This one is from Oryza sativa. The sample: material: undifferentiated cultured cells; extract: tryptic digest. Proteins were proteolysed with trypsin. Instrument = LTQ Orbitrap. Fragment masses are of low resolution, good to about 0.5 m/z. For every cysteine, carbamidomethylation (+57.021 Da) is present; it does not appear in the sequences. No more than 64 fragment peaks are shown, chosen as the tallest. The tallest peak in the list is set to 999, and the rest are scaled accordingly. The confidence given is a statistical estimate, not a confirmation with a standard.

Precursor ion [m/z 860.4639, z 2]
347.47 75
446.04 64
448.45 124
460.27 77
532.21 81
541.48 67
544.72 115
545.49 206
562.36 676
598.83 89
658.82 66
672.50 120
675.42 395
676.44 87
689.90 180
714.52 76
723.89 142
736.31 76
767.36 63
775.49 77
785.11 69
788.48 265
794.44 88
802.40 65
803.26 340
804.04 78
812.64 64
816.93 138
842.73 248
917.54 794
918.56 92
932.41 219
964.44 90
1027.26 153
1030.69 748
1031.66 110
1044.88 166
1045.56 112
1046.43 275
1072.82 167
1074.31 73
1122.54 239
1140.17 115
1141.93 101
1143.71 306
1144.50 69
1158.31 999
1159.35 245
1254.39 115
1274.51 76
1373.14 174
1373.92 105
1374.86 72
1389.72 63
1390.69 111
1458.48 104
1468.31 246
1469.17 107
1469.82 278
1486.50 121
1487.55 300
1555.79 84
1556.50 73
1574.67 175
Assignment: SSGVDMLIEILNTISK
Confidence: 99%
Modifications: none | Formula: C74H130N18O26S | Calculated monoisotopic mass: 1718.9124 Da | Precursor error: +0.5 ppm | Backbone bonds with an ion: 10 of 15 | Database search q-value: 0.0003 | Order taken from the database: S2-V4, T13-K16
Fragment assignments: 448.45: y4, 562.36: y5, 675.42: y6, 788.48: y7, 917.54: y8, 1030.69: y9, 1143.71: y10, 1389.72: y12, 816.93: y15^2+, 446.04: b5, 803.26: b8, 932.41: b9, 1045.56: b10, 1469.82: b14-17, 1555.79: b15-18, 775.49: a8, 676.44: y6 isotope, 918.56: y8 isotope, 1031.66: y9 isotope